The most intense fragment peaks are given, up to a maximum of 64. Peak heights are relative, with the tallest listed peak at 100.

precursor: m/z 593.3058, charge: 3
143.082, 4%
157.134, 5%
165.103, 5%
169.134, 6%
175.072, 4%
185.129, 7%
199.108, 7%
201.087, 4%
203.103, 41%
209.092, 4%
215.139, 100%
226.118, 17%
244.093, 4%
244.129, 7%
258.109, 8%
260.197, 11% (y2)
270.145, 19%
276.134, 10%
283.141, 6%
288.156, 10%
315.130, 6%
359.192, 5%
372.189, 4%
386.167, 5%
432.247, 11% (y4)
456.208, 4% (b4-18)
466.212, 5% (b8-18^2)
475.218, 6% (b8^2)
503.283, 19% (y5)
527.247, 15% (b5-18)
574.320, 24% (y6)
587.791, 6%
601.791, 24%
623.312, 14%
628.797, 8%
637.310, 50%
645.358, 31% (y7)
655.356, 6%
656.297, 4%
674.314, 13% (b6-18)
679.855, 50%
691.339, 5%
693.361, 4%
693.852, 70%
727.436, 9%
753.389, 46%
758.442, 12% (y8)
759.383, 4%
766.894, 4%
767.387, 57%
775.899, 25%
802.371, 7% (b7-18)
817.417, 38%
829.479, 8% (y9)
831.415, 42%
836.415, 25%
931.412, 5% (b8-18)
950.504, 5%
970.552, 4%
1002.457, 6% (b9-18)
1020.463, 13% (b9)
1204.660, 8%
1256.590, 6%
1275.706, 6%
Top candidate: ESKEAFQEALAAAGDKL
Certainty: fairly confident
Modifications: none | Theoretical neutral mass: 1776.8894 Da | Intensity explained: 19% | Bonds covered: 7 of 16 | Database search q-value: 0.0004 | Source protein: Thioredoxin (Txn, P10639) | Location: 6-22 | Species: Mus musculus | Neutral mass: 1776.896 Da | Residues the ladder does not order: E1-E8, G14-D15, K16-L17

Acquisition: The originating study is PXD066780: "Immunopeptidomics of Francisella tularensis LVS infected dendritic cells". The analysis was done without digesting the sample with a protease. Spectrometer: Q Exactive.